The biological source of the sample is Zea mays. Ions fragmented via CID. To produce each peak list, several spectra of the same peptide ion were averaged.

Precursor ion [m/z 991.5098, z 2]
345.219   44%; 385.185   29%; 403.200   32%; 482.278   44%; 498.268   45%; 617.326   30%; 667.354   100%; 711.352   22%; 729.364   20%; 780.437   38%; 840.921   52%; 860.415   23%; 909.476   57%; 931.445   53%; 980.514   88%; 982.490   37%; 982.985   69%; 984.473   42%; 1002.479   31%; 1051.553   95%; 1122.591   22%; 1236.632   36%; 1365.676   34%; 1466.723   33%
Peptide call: AMVTLTENAAAELGQHGIR (99%)
Calculated mass: 1981.0051 Da
Intensity explained: 96%
Order not fixed by the main ion series: A1-V3, G14-Q15, G17-R19
Peak assignments: {"345.219": "y3", "385.185": "b4-H2O", "403.200": "b4", "482.278": "y4", "498.268": "b5-H2O", "617.326": "b6", "667.354": "y6", "780.437": "y7", "840.921": "y16²⁺", "860.415": "b8", "909.476": "y8", "931.445": "b9", "980.514": "y9", "982.490": "precursor-H2O²⁺", "982.985": "precursor-NH3²⁺", "984.473": "b10-H2O", "1002.479": "b10", "1051.553": "y10", "1122.591": "y11", "1236.632": "y12", "1365.676": "y13", "1466.723": "y14"}